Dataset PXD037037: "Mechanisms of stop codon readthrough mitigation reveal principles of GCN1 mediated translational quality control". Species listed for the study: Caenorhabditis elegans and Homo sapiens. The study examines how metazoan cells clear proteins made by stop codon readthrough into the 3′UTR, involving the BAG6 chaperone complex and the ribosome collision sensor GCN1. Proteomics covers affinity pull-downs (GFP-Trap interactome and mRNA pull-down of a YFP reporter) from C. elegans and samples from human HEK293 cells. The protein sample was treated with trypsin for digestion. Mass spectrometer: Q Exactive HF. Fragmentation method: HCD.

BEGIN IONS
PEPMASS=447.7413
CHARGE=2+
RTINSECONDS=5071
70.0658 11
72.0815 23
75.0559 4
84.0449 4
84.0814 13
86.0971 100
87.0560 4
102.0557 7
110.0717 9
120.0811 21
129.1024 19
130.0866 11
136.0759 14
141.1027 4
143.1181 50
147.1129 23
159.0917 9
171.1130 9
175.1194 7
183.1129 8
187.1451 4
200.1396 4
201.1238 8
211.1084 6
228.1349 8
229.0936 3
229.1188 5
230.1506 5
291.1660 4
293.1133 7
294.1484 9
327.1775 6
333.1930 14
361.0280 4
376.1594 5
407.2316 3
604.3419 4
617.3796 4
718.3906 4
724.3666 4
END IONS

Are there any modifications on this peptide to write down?
No, none to report.

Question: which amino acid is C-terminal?
It is lysine (K).

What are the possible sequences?
GIEYVWK, probability 85%; alternatively other, probability 15%

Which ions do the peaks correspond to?
Imm-V at 72.0815, Imm-E-H2O at 84.0449, Imm-K-NH3 at 84.0814, Imm-L/I at 86.0971, Imm-E at 102.0557, y1-H2O at 129.1024, y1-NH3 at 130.0866, Imm-Y at 136.0759, a2 at 143.1181, y1 at 147.1129, Imm-W at 159.0917, b2 at 171.1130, int EY at 293.1133, y2 at 333.1930, y5 at 724.3666